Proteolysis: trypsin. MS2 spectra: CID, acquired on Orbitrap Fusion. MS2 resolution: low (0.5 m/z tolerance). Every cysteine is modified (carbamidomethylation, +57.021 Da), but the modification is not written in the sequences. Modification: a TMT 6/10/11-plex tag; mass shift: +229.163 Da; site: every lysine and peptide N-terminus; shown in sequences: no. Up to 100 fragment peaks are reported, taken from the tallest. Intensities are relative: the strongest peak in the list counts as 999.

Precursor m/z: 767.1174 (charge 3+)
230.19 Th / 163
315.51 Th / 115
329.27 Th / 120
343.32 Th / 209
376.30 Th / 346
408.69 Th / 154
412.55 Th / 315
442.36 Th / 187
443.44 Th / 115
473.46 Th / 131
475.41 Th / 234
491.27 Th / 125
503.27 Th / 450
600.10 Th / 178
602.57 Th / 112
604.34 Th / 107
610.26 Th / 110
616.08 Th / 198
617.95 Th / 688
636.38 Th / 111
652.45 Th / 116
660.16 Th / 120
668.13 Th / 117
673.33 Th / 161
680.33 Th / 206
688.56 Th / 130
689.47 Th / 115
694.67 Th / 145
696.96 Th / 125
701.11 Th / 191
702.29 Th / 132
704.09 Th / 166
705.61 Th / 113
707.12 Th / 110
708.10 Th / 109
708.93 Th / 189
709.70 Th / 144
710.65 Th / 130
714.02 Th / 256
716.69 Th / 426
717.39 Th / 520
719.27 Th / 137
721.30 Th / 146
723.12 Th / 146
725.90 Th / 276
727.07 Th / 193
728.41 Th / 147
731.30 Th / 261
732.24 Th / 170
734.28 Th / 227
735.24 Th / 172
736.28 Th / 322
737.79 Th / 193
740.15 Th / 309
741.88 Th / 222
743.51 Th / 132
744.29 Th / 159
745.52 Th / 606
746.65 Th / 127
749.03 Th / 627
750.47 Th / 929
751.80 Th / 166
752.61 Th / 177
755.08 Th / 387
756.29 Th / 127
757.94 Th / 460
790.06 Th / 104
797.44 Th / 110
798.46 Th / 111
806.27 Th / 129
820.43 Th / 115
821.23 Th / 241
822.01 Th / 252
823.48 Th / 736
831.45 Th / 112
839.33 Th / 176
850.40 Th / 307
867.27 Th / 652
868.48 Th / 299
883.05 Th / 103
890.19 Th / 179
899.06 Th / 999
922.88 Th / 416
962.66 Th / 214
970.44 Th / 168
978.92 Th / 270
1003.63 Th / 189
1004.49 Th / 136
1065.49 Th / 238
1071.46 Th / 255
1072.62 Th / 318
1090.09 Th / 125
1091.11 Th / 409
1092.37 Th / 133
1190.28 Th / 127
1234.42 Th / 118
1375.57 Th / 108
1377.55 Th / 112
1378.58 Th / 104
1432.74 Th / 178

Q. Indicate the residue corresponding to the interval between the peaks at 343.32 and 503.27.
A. The gap amounts to 159.95; the matching residue is cysteine (C) with carbamidomethylation at residue mass 160.03.

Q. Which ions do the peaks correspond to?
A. 376.30 is y_1 +K, 823.48 is y_5, 617.95 is y_10++, 1432.74 is y_12 +PT, 717.39 is y_12++, 850.40 is y_15++ +PGI, 899.06 is y_16++ +P, 978.92 is y_17++ +C, 343.32 is b_1 +L, 503.27 is b_2 +C, 867.27 is b_6, 1065.49 is b_8 +PT, 610.26 is b_10++ +PG, 962.66 is b_17++, 736.28 is b_5-H2O, 412.55 is y_10+++ or y_5++

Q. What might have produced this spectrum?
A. LCPPGIPTPGSGLPPPRK, 99%

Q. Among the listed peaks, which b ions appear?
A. b1, b2, b6, b8, b10 and b17.